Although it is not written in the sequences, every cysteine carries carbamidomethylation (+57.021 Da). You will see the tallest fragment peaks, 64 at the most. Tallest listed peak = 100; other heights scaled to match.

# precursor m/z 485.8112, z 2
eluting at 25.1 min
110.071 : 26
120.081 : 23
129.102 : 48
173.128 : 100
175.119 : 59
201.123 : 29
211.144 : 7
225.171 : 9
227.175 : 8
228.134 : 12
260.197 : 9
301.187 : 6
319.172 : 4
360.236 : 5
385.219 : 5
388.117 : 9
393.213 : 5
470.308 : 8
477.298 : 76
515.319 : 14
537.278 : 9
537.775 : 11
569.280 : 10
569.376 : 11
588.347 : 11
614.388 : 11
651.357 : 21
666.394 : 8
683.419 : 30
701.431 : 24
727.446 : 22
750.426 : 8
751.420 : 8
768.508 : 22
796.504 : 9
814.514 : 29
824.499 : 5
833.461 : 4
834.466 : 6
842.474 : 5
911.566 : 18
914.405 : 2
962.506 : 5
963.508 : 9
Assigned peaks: y1 175.119, y5 588.347, y6 701.431, y7 814.514, b4 470.308, b5 569.376, b6 683.419, b7 796.504, y3-NH3 385.219, b6-NH3 666.394, a7 768.508, prec-NH3++ 477.298
ID: RLLSVNIR
Estimated confidence: 99%
Calculated monoisotopic mass: 969.6083 Da; Error: -0.5 ppm; Share of listed intensity explained: 38%; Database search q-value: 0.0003; Protein match: Bifunctional glutamate/proline--tRNA ligase (EPRS1, P07814); Measured neutral mass: 969.608 Da

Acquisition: Sample species: Homo sapiens. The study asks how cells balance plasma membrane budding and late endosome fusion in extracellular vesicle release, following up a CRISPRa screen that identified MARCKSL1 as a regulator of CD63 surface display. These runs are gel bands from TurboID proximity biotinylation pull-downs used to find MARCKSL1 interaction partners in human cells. The digestion used trypsin. Which fragmentation method? HCD.